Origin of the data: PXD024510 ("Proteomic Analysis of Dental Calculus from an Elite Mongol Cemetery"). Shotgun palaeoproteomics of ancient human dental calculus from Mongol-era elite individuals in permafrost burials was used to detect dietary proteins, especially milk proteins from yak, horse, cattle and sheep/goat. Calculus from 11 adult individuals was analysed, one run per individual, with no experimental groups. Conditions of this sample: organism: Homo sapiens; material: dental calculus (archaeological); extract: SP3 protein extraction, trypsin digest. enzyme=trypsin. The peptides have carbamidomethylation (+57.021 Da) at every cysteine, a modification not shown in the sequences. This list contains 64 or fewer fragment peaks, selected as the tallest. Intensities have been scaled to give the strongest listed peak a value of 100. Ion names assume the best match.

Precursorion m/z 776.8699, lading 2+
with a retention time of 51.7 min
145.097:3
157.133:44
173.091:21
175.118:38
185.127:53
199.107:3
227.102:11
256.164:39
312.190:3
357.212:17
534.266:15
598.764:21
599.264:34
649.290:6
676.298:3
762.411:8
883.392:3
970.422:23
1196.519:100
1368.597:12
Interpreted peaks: y10 (1196.519), b2 (185.127), a2 (157.133), b3 (256.164), y1 (175.118), y8 (970.422), y10²⁺ (598.764), int. AT (173.091), b4 (357.212), y4 (534.266), y12 (1368.597), int. PE (227.102), y5 (649.290), int. TP (199.107), y7 (883.392), int. AT-CO (145.097), y12-NH3²⁺ (676.298)
ID: AIATPESYADMLDR
Match probability: 65%
Other contenders: AIATPESYADMIDR (30%)
The I/L forms fit the peaks equally well.
Measured neutral mass: 1551.725 Da